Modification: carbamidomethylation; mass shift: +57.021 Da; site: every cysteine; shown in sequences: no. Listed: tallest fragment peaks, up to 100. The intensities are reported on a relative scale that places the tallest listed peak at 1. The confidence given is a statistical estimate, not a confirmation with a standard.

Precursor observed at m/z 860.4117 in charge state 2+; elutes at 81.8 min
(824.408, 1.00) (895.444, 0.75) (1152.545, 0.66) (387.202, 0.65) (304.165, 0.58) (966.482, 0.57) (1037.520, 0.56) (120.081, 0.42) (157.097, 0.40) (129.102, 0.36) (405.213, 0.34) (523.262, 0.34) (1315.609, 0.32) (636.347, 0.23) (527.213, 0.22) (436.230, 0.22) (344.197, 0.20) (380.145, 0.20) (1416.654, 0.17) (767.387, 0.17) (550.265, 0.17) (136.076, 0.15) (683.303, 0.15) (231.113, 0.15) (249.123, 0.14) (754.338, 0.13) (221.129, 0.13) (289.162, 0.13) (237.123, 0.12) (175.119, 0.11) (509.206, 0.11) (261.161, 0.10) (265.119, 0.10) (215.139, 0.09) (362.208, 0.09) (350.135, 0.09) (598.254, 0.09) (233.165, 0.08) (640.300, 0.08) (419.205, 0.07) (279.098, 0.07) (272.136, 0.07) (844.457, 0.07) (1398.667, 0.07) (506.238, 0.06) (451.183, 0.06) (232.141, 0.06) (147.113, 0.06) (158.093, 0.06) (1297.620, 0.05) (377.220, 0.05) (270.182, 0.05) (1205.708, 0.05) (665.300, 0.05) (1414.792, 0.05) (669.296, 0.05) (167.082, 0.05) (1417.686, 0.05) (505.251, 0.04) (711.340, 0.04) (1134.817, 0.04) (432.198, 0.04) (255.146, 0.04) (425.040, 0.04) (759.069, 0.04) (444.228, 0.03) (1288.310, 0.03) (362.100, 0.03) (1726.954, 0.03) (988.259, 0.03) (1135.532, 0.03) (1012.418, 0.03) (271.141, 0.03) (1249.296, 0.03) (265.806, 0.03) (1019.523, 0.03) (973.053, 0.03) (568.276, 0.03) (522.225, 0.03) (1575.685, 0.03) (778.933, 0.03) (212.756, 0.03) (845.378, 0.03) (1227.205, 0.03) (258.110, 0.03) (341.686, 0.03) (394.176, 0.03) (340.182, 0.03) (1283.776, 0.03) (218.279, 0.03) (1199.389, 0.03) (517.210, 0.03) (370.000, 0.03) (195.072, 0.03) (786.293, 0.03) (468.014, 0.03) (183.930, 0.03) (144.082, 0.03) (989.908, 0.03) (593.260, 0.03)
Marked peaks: 175.119 = y1 +R; 232.141 = y2 +G; 289.162 = y3 +G; 436.230 = y4 +F; 523.262 = y5 +S; 636.347 = y6 +L; 767.387 = y7 +M; 824.408 = y8 +G; 895.444 = y9 +A; 966.482 = y10 +A; 1037.520 = y11 +A; 1152.545 = y12 +D; 1315.609 = y13 +Y; 1416.654 = y14 +T; 157.097 = b1 +[Carbamyl]-L; 304.165 = b2 +F; 405.213 = b3 +T; 568.276 = b4 +Y; 683.303 = b5 +D; 754.338 = b6 +A; 158.093 = y1-NH3; 272.136 = y3-NH3; 419.205 = y4-NH3; 505.251 = y5-H2O; 506.238 = y5-NH3; 387.202 = b3-H2O; 550.265 = b4-H2O; 129.102 = a1; 377.220 = a3; 221.129 = FT-CO internal; 231.113 = FT-H2O internal; 237.123 = TY-CO internal; 249.123 = FT internal; 258.110 = DAA internal; 265.119 = TY internal; 271.141 = AAAG internal; 279.098 = YD internal; 350.135 = YDA internal; 380.145 = TYD internal; 451.183 = TYDA internal; 527.213 = FTYD internal; 120.081 = imm F; 136.076 = imm Y
Matches: {"[Carbamyl]-LFTYDAAAGMLSFGGR": "99%"}
Elemental formula: C77H114N20O23S
Theoretical neutral mass: 1718.8086 Da
Mass error: +0.1 ppm
Share of listed intensity explained: 79%
Protein: Actin-related protein 2/3 complex subunit 1B (ARPC1B, O15143)
Species: Homo sapiens
Precursor neutral mass: 1718.809 Da
Residues whose order the peaks leave open: none

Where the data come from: This sample is of Homo sapiens origin. Experimental condition: clinical group: histologically normal; time: adult; material: monocytes; extract: basic reversed-phase peptide fractionation; method: basic reversed-phase fractionation, LTQ Orbitrap Elite; fraction: 06. MS2 fragmentation method: HCD.